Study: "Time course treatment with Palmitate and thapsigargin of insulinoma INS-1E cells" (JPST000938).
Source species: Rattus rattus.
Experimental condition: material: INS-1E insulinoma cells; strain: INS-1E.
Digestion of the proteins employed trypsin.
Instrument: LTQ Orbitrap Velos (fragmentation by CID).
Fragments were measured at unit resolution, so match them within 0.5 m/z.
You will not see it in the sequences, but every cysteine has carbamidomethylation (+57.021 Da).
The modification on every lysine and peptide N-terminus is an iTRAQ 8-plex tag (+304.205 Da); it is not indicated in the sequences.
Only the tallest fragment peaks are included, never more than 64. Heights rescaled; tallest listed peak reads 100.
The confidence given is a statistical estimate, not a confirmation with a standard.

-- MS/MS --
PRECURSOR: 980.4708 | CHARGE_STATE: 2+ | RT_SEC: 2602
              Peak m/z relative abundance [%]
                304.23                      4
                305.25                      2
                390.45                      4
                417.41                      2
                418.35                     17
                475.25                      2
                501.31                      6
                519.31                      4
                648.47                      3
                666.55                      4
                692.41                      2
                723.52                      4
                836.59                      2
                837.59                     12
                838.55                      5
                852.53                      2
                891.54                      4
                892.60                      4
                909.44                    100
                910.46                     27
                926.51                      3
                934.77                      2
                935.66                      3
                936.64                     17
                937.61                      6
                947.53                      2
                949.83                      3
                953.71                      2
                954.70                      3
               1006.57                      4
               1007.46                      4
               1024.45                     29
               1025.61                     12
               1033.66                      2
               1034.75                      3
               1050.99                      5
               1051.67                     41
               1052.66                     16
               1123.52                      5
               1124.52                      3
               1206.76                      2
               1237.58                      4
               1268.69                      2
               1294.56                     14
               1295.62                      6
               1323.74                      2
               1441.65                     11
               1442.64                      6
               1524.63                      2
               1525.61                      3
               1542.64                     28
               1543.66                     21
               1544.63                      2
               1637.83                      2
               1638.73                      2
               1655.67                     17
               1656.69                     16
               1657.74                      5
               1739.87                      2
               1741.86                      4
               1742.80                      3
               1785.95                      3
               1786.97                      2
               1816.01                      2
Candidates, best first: {"ITFGNVN(deam)GCSTAEER": 0.99}
Modified residues: deamidation on N7
Share of listed intensity explained: 81%
Bond coverage: 11 of 14
Observed mass: 1958.927 Da
Residues the ladder does not order: S10-E13
Ion assignments: 304.23 is y2, 390.45 is a1, 418.35 is b1, 501.31 is b2-H2O, 519.31 is b2, 648.47 is b3-H2O, 666.55 is b3, 692.41 is y6, 723.52 is b4, 837.59 is b5, 838.55 is b5 iso1, 852.53 is y7, 891.54 is y8-H2O, 909.44 is y8, 910.46 is y8 iso1, 936.64 is b6, 937.61 is b6 iso1, 1006.57 is y9-H2O, 1024.45 is y9, 1025.61 is y9 iso1, 1033.66 is b7-H2O, 1051.67 is b7, 1052.66 is b7 iso1, 1123.52 is y10, 1124.52 is y10 iso1, 1237.58 is y11, 1268.69 is b9, 1294.56 is y12, 1295.62 is y12 iso1, 1441.65 is y13, 1442.64 is y13 iso1, 1524.63 is y14-H2O, 1525.61 is y14-NH3, 1542.64 is y14, 1543.66 is y14 iso1, 1785.95 is b14, 1786.97 is b14 iso1